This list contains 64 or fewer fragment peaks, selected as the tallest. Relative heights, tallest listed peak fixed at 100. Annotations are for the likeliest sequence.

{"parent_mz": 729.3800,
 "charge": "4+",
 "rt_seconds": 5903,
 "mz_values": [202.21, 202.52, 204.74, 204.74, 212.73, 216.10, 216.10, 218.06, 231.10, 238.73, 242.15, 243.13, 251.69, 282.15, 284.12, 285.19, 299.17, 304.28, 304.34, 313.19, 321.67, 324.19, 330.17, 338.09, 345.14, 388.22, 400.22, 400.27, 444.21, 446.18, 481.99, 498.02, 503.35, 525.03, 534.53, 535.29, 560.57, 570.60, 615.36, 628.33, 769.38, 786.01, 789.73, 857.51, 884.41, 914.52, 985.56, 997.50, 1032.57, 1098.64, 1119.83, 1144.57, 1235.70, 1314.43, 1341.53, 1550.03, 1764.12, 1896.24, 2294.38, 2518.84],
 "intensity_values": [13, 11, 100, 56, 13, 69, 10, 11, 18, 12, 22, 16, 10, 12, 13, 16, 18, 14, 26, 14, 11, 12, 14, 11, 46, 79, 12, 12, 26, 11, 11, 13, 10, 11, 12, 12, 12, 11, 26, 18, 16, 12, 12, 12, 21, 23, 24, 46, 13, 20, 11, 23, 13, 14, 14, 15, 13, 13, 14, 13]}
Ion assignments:
y5: 615.36
y8: 985.56
y7: 914.52
y9: 1098.64
b3: 299.17
b6: 628.33
y10: 1235.70
y3: 400.27
b4: 400.22
Ranking: {"AINTEVVGC[+57.0215]SVDSVFTHLAWINTPRK": 0.90}
Modified residues: carbamidomethylation on C9 | Monoisotopic mass: 2913.4807 Da | Share of listed intensity explained: 14% | Bond coverage: 9 of 25 | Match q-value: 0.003 | Observed mass: 2913.491 Da | Residues the ladder does not order: A1-N3, E5-V6, V7-T16, W20-I21, N22-T23, P24-K26

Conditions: Digested with trypsin. Data acquired on Q Exactive.